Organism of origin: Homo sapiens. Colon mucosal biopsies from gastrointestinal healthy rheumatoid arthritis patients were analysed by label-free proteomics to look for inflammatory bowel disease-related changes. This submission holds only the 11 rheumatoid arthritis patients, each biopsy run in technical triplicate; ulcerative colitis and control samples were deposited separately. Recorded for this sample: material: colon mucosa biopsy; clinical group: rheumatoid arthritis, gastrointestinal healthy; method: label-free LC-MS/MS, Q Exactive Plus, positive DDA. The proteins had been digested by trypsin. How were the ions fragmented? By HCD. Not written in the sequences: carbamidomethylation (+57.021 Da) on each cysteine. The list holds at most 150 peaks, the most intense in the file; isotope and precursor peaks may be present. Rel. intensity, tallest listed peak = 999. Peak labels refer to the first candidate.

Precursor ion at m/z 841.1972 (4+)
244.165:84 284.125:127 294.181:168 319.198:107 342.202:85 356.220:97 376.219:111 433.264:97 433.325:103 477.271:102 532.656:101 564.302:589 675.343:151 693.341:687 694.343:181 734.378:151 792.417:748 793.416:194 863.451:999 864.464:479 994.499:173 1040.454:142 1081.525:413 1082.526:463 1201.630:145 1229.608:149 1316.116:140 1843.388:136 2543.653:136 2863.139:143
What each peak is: 319.198: y3; 376.219: y4; 477.271: y5; 564.302: y6; 693.341: y7; 792.417: y8; 863.451: y9; 994.499: y10; 1081.525: y11; 342.202: b3; 675.343: y7-18; 356.220: int. ELL; 694.343: y7 iso1; 793.416: y8 iso1; 1082.526: y11 iso1
Peptide: ILDQSEAEKARKELLELEALSMAVESTGTAK isolated at M+1
P(correct): 0.90
PTMs: none
Chemical formula: C143H246N38O52S
Calculated monoisotopic mass: 3359.7494 Da
From protein: Major vault protein (MVP, Q14764)
Observed mass: 3360.760 Da (M+1 peak)